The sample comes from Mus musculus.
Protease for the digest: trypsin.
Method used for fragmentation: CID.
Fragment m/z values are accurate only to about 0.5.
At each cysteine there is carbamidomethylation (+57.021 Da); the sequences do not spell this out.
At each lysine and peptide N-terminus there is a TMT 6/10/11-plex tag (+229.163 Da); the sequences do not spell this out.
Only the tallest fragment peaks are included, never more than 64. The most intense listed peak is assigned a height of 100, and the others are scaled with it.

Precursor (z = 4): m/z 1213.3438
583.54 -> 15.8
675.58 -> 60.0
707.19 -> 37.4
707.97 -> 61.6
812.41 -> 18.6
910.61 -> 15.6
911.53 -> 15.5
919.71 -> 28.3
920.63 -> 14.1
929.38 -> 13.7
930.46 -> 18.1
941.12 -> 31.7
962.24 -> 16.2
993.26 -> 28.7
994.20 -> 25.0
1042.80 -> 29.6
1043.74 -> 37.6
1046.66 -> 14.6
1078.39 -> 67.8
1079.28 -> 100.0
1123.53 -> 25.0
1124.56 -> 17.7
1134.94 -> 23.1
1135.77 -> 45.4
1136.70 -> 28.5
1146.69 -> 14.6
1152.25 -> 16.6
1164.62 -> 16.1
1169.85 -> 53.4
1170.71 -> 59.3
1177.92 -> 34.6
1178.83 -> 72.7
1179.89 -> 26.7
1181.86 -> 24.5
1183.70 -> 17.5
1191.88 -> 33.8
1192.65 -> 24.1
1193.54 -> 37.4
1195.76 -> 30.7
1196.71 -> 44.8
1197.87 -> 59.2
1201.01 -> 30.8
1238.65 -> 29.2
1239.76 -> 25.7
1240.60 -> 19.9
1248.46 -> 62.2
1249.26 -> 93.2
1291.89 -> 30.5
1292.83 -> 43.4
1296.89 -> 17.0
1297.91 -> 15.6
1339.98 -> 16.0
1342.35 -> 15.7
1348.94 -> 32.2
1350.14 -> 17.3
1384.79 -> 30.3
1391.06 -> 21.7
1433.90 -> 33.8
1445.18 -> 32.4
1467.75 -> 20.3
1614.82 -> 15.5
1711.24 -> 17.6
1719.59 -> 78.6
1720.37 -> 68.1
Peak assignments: y(7) 929.38, y(9) 1123.53, y(10) 1238.65, y(20)++ 1135.77, y(22)++ 1248.46, y(23)++ 1291.89, y(34)+++ 1342.35, b(6) 1183.70, b(8)++ 707.19, b(10)++ 812.41, b(12)++ 919.71, b(13)++ 993.26, b(15)++ 1078.39, b(14)++ or y(28)+++ 1042.80, y(9) M+1 1124.56, y(10) M+1 1239.76
Interpretation: SSDCM[Oxidation]KDDPITLFVALSPQGTAQGELFLDDGHTFNYQTR isolated at M+1 [more likely than not]
Precursor neutral mass: 4849.346 Da (M+1 peak)